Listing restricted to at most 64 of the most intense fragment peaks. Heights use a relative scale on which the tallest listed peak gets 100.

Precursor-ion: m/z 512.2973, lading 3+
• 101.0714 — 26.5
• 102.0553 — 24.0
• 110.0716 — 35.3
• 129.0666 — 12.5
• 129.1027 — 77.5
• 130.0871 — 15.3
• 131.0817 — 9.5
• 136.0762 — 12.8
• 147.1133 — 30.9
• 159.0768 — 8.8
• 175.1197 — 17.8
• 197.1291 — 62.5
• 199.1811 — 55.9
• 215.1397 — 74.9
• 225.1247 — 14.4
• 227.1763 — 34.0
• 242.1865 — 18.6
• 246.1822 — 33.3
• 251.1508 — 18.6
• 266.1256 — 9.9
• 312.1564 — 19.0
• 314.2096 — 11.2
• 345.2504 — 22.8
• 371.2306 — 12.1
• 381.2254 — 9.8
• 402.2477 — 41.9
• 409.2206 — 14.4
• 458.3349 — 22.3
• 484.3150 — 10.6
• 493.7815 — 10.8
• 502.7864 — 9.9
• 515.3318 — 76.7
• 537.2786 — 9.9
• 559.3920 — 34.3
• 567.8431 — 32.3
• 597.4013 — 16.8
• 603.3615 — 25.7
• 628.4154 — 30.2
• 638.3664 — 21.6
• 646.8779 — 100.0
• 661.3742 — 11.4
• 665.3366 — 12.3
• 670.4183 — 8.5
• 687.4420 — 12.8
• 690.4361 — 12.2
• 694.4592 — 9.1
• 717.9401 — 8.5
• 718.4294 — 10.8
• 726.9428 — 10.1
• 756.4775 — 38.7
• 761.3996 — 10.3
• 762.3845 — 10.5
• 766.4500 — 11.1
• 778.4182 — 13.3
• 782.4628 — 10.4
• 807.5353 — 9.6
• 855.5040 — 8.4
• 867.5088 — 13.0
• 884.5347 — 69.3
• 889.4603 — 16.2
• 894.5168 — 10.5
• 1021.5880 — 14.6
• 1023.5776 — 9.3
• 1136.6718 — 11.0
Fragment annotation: 101.0714 [Imm-Q], 102.0553 [a1], 110.0716 [Imm-H], 131.0817 [internal-SA-CO], 159.0768 [internal-SA], 175.1197 [y1], 215.1397 [a2], 225.1247 [b2-H2O], 251.1508 [internal-LH], 266.1256 [internal-HQ], 312.1564 [b3-H2O], 402.2477 [y3], 409.2206 [internal-SALH], 502.7864 [y8-NH3^2+], 515.3318 [y4], 567.8431 [y9^2+], 603.3615 [y10^2+], 628.4154 [y5], 638.3664 [y11-NH3^2+], 646.8779 [y11^2+], 756.4775 [y6], 761.3996 [b7-H2O], 762.3845 [b7-NH3], 867.5088 [y7-NH3], 884.5347 [y7], 889.4603 [b8-H2O], 1021.5880 [y8]
Assignment: ELSALHQQIINLR - 0.99
Elemental formula: C67H115N21O20 | Calculated mass: 1533.8627 Da | Share of listed intensity explained: 53% | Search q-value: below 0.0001 | Stretches of unproven order: E1-L2, N11-L12
Likely interfering peptide: ILLKEPIKQLGEQTLVVK, 4+, precursor 513.07. Ions: 147.1133 [y1], 227.1763 [b2], 246.1822 [y2], 345.2504 [y3], 458.3349 [y4], 597.4013 [b5], 687.4420 [y6], 807.5353 [b7]

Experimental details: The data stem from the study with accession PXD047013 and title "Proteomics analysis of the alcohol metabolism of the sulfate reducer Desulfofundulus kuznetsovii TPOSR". The sample was prepared from Desulfofundulus sp. TPOSR. The sample: strain: TPOSR (DSM 110707); genome: GCF_011393055.1; material: cells; treatment: lactate (20 mM) as electron donor; time: mid-exponential phase. The digestion used trypsin. Run on Orbitrap Exploris 480, fragmented with HCD.